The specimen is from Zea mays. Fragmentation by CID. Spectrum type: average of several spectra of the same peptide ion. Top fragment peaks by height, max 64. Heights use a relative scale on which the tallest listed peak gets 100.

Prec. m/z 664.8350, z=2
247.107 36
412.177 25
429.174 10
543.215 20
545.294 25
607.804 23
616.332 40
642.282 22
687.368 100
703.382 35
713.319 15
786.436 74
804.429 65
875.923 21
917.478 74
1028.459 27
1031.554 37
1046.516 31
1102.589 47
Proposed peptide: GGPAEMVAAALDAR [99%]
Monoisotopic mass: 1327.6554 Da
Cleavages seen: 7 of 13
Order not fixed by the main ion series: P3-A4, A10-R14
Assignments: 545.29 y5, 616.33 y6, 687.37 y7, 786.44 y8, 917.48 y9, 1046.52 y10, 607.80 y12²⁺, 412.18 b5, 543.22 b6, 642.28 b7, 713.32 b8, 429.17 int PAEM